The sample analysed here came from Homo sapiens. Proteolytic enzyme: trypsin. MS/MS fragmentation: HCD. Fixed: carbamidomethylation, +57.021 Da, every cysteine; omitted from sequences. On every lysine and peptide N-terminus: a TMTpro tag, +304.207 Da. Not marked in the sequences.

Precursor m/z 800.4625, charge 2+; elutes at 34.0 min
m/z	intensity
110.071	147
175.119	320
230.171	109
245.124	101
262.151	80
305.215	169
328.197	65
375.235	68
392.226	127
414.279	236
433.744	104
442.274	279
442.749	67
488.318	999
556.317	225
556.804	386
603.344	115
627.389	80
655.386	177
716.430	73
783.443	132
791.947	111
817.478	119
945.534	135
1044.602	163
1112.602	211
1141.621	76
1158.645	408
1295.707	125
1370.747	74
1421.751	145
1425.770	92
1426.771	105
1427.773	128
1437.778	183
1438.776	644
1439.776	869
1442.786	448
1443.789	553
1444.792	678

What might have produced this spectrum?
HNVQTLDIISR
Conf.: 0.99

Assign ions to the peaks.
y4 (488.318) | y10 (1158.645) | b7^2+ (556.804) | y1 (175.119) | b1 (442.274) | a1 (414.279) | b2 (556.317) | b7 (1112.602) | b3 (655.386) | whole tag (305.215) | y9 (1044.602) | Imm-H (110.071) | y8 (945.534) | b4 (783.443) | y7 (817.478) | y5 (603.344) | prec-NH3^2+ (791.947) | b5-H2O^2+ (433.744) | y2-NH3 (245.124) | a3 (627.389) | y2 (262.151) | y10-NH3 (1141.621) | y6 (716.430) | y3 (375.235) | b5^2+ (442.749)